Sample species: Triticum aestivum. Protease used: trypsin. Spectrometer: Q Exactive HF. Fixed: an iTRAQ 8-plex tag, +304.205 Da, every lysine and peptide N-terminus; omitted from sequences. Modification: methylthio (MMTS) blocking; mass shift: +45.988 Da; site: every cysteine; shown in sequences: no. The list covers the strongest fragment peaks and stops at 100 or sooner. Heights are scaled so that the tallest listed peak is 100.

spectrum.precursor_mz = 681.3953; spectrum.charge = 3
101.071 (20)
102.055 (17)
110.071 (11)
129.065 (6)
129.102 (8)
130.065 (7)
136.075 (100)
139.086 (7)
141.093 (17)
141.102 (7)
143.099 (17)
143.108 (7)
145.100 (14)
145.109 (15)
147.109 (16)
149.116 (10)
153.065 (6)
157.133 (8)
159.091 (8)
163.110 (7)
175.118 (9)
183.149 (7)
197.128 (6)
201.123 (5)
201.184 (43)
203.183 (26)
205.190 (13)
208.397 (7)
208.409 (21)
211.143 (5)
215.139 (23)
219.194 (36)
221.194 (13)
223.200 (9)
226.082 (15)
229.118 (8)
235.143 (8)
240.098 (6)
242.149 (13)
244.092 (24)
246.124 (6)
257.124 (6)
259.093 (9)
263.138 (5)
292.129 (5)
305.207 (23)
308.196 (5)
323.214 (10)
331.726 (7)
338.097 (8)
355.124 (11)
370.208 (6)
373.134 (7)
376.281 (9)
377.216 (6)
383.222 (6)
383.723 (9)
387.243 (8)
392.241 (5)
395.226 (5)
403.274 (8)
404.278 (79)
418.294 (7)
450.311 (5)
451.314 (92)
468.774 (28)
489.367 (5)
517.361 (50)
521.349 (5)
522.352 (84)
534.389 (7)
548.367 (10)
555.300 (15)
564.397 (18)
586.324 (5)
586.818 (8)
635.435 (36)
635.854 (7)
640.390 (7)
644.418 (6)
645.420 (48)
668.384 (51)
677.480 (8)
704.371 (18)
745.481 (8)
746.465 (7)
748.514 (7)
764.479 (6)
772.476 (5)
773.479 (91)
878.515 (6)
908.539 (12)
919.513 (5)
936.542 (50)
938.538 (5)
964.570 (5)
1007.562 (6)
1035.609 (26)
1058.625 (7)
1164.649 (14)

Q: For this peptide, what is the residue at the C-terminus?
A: K, that is, lysine.

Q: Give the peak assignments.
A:
101.071: immonium Q
102.055: immonium E
136.075: immonium Y
201.123: internal VE-CO
226.082: internal EN-H2O
229.118: internal VE
235.143: internal YV-CO
242.149: internal LQ
244.092: internal EN
257.124: internal QQ
263.138: internal YV
292.129: internal QY
355.124: internal ENE-H2O
370.208: internal LQQ
373.134: internal ENE
376.281: a1
404.278: b1
451.314: y1
489.367: a2
517.361: b2
522.352: y2
635.435: y3
645.420: b3
745.481: a4
746.465: y4-H2O
764.479: y4
773.479: b4
878.515: y5
908.539: a5
919.513: b5-NH3
936.542: b5
1007.562: y6
1035.609: b6
1164.649: b7

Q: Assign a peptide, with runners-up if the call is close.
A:
* VLQQYVENELAK - 0.99